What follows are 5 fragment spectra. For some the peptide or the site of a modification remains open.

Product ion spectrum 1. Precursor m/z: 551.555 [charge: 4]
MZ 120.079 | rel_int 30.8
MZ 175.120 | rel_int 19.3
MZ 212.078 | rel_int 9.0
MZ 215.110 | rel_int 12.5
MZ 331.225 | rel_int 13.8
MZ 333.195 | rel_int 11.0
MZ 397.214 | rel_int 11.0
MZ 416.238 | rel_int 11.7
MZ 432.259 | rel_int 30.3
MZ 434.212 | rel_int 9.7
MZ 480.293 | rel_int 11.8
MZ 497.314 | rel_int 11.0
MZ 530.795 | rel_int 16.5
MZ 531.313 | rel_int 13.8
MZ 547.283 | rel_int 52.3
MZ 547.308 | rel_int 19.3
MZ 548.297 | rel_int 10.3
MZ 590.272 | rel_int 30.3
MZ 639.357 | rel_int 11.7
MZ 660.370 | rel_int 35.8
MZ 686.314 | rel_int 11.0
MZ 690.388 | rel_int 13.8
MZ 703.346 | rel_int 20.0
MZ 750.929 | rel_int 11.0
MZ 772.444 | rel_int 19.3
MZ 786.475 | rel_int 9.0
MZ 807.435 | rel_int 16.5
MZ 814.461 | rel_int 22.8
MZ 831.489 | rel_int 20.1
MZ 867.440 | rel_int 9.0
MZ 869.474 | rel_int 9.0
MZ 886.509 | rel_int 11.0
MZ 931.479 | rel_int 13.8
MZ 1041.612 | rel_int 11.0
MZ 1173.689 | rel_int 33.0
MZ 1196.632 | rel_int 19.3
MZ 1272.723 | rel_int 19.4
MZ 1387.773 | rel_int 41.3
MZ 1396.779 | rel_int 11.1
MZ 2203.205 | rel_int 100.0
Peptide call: M(ox)NKAELIDVLTQKLGSDRR (high, 99%)
Calculated monoisotopic mass: 2202.1791 Da | Explained intensity: 50% | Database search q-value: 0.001 | Protein: DNA-binding protein HupB (hupB, P9WMK7) | Position in protein: 3-21 | Stretches of unproven order: M1-E5, T11-Q12, K13-L14, G15-D17
Ions assigned: y1 175.120; y2 331.225; y7 831.489; y7++ 416.238; y9++ 530.795; y10 1173.689; y11 1272.723; y12 1387.773; y13++ 750.929; b5 590.272; b6 703.346; b14++ 807.435; y3-NH3++ 215.110; y7-NH3 814.461; b6-NH3 686.314; p 2203.205

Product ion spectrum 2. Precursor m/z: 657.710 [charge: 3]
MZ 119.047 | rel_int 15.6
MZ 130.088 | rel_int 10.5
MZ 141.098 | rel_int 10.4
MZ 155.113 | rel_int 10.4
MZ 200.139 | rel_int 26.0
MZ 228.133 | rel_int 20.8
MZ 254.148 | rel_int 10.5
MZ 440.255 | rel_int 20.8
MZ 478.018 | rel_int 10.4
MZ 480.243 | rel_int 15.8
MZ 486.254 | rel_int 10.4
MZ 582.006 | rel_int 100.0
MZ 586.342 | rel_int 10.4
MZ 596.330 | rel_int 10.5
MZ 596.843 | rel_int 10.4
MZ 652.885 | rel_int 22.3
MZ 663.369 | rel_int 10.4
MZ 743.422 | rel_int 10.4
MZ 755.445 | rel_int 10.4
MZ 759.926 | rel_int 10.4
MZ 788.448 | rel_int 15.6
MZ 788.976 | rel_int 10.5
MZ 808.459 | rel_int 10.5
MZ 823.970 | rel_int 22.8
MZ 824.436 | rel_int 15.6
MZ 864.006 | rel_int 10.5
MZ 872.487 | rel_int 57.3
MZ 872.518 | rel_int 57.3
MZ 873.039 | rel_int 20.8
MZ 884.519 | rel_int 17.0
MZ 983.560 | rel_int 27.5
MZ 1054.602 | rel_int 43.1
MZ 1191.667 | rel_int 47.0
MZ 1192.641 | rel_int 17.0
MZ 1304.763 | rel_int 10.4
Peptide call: NIPAGTLIHAVELRPGGGAK (fairly high, 90%)
Calculated monoisotopic mass: 1970.1061 Da | Explained intensity: 45% | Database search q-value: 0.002 | Protein: Large ribosomal subunit protein uL2 (rplB, P9WHA5) | Position in protein: 135-154 | Stretches of unproven order: N1-I2, G5-L7, V11-E12, L13-R14, P15-K20
Ions assigned: y8 755.445; y10 983.560; y11 1054.602; y12 1191.667; y12++ 596.330; y13 1304.763; y13++ 652.885; y16++ 788.448; y17++ 823.970; y18++ 872.487; b2 228.133; b14++ 743.422; y1-NH3 130.088; a2 200.139

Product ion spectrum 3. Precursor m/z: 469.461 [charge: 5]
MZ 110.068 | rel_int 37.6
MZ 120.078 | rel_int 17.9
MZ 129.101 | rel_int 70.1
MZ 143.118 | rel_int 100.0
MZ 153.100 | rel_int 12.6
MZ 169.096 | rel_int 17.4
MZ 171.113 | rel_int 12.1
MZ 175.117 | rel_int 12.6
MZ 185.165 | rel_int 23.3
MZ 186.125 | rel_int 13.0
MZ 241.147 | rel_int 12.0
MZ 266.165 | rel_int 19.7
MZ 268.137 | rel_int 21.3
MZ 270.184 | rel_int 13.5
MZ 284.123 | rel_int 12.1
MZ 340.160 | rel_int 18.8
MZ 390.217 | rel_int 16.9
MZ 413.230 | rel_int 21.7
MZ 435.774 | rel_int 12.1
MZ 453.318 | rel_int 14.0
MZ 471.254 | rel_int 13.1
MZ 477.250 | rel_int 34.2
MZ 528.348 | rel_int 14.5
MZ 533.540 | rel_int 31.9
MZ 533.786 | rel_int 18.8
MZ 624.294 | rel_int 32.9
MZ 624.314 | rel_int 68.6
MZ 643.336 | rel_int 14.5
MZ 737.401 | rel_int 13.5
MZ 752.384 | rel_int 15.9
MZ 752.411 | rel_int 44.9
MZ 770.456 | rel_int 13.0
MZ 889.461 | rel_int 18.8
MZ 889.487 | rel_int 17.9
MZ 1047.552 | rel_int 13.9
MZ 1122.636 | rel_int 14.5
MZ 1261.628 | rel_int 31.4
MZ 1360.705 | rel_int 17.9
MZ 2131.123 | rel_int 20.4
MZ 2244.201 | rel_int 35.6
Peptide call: VLGDGKLTAKVDVSAHKFSGSAR (high, 99%)
Calculated monoisotopic mass: 2342.2706 Da | Explained intensity: 42% | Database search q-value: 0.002 | Protein: Large ribosomal subunit protein uL15 (rplO, P9WHD7) | Position in protein: 111-133 | Stretches of unproven order: D4-K10, D12-V13, S14-A15, G20-A22
Ions assigned: y1 175.117; y4 390.217; y5 477.250; y6 624.314; y7 752.411; y8 889.461; y10 1047.552; y12 1261.628; y13 1360.705; y21 2131.123; y22 2244.201; y22++ 1122.636; b3 270.184; a2 185.165; int(HKF) 413.230; imm F 120.078

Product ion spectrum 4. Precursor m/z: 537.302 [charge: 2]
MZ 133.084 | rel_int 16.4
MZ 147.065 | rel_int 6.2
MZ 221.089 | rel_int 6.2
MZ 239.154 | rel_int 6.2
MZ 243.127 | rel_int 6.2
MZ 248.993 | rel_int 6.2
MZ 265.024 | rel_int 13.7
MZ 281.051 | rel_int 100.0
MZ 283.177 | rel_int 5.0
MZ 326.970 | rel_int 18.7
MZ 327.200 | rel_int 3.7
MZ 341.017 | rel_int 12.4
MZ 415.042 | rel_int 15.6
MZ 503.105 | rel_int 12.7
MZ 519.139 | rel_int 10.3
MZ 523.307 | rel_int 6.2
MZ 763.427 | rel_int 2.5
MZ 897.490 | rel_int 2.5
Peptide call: unidentified

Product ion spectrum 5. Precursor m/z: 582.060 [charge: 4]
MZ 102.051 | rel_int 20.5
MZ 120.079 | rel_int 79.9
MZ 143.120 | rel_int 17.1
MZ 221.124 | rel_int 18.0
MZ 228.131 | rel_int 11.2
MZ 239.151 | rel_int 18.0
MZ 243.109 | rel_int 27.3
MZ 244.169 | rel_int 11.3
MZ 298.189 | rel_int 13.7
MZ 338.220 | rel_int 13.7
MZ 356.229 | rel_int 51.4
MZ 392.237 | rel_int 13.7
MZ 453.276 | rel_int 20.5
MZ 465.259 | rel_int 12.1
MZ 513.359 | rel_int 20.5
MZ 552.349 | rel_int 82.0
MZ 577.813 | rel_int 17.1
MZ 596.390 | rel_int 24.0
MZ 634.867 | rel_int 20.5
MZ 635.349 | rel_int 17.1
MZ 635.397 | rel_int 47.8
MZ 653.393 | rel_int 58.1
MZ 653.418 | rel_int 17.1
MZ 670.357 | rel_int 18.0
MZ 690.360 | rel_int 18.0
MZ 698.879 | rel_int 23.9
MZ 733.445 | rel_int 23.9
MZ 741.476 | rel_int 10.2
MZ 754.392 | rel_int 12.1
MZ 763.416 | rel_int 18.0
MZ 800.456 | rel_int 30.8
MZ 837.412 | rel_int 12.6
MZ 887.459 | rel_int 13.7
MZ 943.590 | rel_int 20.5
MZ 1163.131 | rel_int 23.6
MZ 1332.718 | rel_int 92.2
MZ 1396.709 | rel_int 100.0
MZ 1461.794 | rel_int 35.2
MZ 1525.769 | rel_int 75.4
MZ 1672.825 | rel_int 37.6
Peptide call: KQVPVTFEGGQM(ox)PIHM(ox)RLPK (high, 98%)
Calculated monoisotopic mass: 2324.2133 Da | Explained intensity: 77% | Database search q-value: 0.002 | Protein: Large ribosomal subunit protein uL15 (rplO, P9WHD7) | Position in protein: 43-62 | Stretches of unproven order: K1-Q2, G10-Q11, M12-M16, R17-L18, P19-K20
Ions assigned: y2 244.169; y4 513.359; y9++ 577.813; y11++ 670.357; y12 1396.709; y13 1525.769; y14 1672.825; y15++ 887.459; y18+++ 690.360; b3 356.229; b4 453.276; b5 552.349; b6 653.393; b7 800.456; b8++ 465.259; y5-CH4SO 596.390; y6-CH4SO 733.445; y8-CH4SO 943.590; y12-CH4SO 1332.718; y13-H2O++ 754.392; b2-H2O 239.151; b2-H2O++ 120.079; b3-H2O 338.220; b6-H2O 635.397; int(GGQ) 243.109

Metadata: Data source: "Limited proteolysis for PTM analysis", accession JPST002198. Purified protein subjected to limited proteolysis with trypsin; peptides analysed by LC-MS/MS on a TripleTOF 5600. The proteins underwent trypsin digestion. Mass spectrometer used: TripleTOF 5600.